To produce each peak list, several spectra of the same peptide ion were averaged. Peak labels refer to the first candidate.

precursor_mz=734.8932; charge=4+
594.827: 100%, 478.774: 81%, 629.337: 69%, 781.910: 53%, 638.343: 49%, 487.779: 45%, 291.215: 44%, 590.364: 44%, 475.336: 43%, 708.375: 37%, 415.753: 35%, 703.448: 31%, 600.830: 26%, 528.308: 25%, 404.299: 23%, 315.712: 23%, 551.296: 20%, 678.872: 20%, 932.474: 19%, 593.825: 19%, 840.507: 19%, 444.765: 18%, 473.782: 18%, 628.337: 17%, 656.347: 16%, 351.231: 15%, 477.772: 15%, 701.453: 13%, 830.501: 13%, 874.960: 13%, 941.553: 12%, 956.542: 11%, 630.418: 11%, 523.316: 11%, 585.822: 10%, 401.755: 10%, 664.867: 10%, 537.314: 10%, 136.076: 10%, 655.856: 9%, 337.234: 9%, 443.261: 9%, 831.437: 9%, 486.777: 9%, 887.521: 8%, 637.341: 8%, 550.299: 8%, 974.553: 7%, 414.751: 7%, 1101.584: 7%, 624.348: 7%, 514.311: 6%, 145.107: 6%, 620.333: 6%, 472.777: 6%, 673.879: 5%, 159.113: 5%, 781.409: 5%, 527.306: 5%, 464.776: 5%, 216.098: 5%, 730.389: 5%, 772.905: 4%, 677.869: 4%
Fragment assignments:
291.215,y1+ +K[iTRAQ4plex]
404.299,y2+ +L
475.336,y3+ +A
590.364,y4+ +D
703.448,y5+ +L
840.507,y6+ +H
941.553,y7+ +T
1101.584,y8+ +C[Carbamidomethyl]
551.296,y8++
600.830,y9++ +V
708.375,y11++ +SQ
781.910,y12++ +F
831.437,y13++ +V
874.960,y14++ +S
932.474,y15++ +D
630.418,b3+ +[iTRAQ4plex]-K[iTRAQ4plex]VN
315.712,b3++
701.453,b4+ +A
351.231,b4++
830.501,b5+ +E
415.753,b5++
887.521,b6+ +G
974.553,b7+ +S
487.779,b7++
537.314,b8++ +V
594.827,b9++ +D
638.343,b10++ +S
655.856,y10-H2O++
656.347,y10-NH3++
772.905,y12-H2O++
956.542,b7-H2O+
478.774,b7-H2O++
528.308,b8-H2O++
585.822,b9-H2O++
629.337,b10-H2O++
678.872,b11-H2O++
730.389,parent-H2O++++
216.098,internal SQ
145.107,whole tag
Assignment: [iTRAQ4plex]-K[iTRAQ4plex]VNAEGSVDSVFSQVC[Carbamidomethyl]THLDALK[iTRAQ4plex] - almost certain
Mods: an iTRAQ 4-plex tag on the N-terminus, an iTRAQ 4-plex tag on K1, carbamidomethylation on C16 and an iTRAQ 4-plex tag on K23

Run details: Organism: Plasmodium falciparum. Frag. method: HCD.